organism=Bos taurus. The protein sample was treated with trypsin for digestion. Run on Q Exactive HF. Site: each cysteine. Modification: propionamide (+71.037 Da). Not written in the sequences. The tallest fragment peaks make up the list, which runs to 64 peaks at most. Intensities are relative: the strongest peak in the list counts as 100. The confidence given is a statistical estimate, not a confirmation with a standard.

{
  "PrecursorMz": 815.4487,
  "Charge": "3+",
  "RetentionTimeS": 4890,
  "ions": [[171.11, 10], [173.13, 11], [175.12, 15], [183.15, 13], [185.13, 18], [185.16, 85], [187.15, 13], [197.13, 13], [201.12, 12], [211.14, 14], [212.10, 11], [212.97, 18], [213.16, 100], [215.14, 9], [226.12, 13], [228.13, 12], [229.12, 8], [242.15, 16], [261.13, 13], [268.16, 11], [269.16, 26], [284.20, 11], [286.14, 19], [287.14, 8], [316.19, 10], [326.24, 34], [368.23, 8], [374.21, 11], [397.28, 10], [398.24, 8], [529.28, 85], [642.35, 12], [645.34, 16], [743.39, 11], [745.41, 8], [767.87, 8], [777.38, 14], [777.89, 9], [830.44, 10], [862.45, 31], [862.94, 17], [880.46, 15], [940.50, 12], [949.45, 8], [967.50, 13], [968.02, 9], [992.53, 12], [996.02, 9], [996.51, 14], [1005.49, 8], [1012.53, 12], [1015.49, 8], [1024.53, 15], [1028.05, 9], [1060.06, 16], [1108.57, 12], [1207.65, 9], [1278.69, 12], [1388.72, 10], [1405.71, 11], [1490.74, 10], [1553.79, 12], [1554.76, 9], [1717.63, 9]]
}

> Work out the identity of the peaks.
y2+ +LH 269.16
y4+ +PY 529.28
y5+ +I 642.35
y6+ +T 743.39
y7+ +H 880.46
y9+ +LD 1108.57
y10+ +V 1207.65
y11+ +A 1278.69
y13+ +M[Oxidation]Q 1553.79
y13++ 777.38
y15++ +GI 862.45
y17++ +PL 967.50
y18++ +G 996.02
y19++ +G 1024.53
y20++ +A 1060.06
b2+ +LV 213.16
b3+ +L 326.24
b4+ +A 397.28
y12-H2O+ 1388.72
y15-CH4SO++ 830.44
y19-CH4SO++ 992.53
y20-CH4SO++ 1028.05
a2+ 185.16
internal LG 171.11
internal PL-CO 183.15
internal LA 185.13
internal TI-CO 187.15
internal TI-H2O 197.13
internal LD-CO 201.12
internal PL 211.14
internal GGP 212.10
internal TI 215.14
internal LD 229.12
internal LAG 242.15
internal IM[Oxidation] 261.13
internal GPL 268.16
internal VLA 284.20

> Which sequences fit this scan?
LVLAGGPLGIM[Oxidation]QAVLDHTIPYLH
ID confidence: confident, 98%